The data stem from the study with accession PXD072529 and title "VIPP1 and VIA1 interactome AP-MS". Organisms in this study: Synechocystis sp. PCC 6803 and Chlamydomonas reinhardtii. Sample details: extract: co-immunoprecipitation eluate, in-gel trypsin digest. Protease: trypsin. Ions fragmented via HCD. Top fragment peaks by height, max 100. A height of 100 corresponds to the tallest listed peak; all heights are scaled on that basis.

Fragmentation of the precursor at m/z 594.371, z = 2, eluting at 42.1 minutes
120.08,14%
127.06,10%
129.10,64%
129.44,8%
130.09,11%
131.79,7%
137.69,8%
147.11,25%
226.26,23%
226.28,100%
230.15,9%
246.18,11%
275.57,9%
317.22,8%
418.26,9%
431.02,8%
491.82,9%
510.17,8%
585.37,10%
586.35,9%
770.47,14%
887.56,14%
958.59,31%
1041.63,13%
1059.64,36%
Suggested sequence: KTATALALTAVK [confident, 99%]
Modifications: none
Measured neutral mass: 1186.727 Da
Stretches of unproven order: T4-L6, A7-L8
Labelled peaks: 129.10 (y1-H2O) | 1059.64 (y11) | 958.59 (y10) | 147.11 (y1) | 887.56 (y9) | 770.47 (b8) | 1041.63 (b11) | 130.09 (y1-NH3) | 246.18 (y2) | 585.37 (precursor-H2O++) | 418.26 (y4) | 586.35 (b6) | 230.15 (b2) | 317.22 (y3)